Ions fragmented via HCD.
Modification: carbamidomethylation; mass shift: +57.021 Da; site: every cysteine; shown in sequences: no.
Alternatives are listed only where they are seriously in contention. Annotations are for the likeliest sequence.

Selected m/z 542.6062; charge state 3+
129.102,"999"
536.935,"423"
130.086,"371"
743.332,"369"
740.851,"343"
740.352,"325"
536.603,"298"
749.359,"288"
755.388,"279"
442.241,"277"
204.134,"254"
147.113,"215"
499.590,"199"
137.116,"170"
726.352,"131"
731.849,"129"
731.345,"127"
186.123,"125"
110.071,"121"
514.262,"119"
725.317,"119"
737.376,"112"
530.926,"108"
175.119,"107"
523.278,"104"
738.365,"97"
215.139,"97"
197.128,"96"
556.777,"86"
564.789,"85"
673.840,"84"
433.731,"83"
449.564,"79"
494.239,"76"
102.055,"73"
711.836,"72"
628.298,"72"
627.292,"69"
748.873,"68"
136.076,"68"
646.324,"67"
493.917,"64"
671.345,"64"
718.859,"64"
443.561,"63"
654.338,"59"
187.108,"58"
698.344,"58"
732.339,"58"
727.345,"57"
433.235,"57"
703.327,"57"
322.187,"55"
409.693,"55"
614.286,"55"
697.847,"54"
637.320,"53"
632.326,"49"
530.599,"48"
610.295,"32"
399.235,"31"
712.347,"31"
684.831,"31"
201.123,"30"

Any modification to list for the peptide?
The answer is no.

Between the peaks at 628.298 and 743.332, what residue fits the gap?
Gap of 115.034 observed, consistent with residue mass 115.027 for aspartate (D).

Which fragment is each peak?
m/z 147.113: y1 +K
m/z 204.134: y2 +G
m/z 654.338: y5 +RYM
m/z 755.388: y6 +T
m/z 442.241: y7^2 +K
m/z 556.777: y9^2 +ND
m/z 614.286: y10^2 +D
m/z 748.873: y12^2 +LR
m/z 499.590: y12^3
m/z 399.235: b3 +ELR
m/z 514.262: b4 +D
m/z 628.298: b5 +N
m/z 743.332: b6 +D
m/z 564.789: b9^2 +KTR
m/z 646.324: b10^2 +Y
m/z 711.836: b11^2 +M
m/z 740.352: b12^2 +G
m/z 129.102: y1-18
m/z 130.086: y1-17
m/z 186.123: y2-18
m/z 187.108: y2-17
m/z 637.320: y5-17
m/z 737.376: y6-18
m/z 738.365: y6-17
m/z 433.235: y7-18^2
m/z 433.731: y7-17^2
m/z 610.295: b5-18
m/z 725.317: b6-18
m/z 703.327: b11-17^2
m/z 731.345: b12-18^2
m/z 731.849: b12-17^2
m/z 102.055: a1
m/z 215.139: a2
m/z 536.603: prec-18^3
m/z 536.935: prec-17^3
m/z 136.076: immonium Y
m/z 740.851: b12^2+i

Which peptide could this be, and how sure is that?
ELRDNDKTRYMGK (secure, 99%)